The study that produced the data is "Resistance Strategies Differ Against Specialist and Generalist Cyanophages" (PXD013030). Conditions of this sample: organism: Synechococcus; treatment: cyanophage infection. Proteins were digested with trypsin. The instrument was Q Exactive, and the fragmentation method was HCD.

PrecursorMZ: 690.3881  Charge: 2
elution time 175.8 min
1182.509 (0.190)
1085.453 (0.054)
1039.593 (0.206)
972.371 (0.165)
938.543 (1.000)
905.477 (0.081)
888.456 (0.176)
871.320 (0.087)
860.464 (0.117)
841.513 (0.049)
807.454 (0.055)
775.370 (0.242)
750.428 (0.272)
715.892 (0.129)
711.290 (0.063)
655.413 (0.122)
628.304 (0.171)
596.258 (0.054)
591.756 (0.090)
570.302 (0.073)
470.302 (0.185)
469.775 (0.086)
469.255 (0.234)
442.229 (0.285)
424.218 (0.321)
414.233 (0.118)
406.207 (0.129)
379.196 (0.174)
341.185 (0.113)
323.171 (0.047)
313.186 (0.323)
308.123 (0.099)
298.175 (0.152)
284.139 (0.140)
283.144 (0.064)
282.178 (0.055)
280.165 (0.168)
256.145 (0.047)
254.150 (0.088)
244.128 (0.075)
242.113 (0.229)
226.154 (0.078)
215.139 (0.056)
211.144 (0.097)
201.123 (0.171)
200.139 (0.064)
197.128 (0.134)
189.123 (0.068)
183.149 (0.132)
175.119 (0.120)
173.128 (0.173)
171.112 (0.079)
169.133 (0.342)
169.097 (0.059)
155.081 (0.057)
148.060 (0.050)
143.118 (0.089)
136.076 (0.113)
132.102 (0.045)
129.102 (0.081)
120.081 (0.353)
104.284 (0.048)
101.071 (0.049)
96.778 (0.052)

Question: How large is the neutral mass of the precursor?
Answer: 1378.762 Da, which is the difference m/z − 1.00728 multiplied by 2.

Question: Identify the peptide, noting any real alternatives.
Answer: SGPVTPWGKPALGL
How sure: firm
Next best: none found

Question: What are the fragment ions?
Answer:
132.102: y1
171.112: y2-H2O
189.123: y2
242.113: b3
254.150: int. GPV
280.165: int. PVT-H2O
282.178: int. PAL
298.175: int. PVT
313.186: a4
323.171: b4-H2O
341.185: b4
414.233: a5
424.218: b5-H2O
442.229: b5
469.255: int. PWGK
469.775: y9++
470.302: y5
655.413: y7
938.543: y9
1039.593: y10

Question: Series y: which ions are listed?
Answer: y1, y2, y5, y7, y9 and y10.

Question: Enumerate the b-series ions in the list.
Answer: b3, b4 and b5.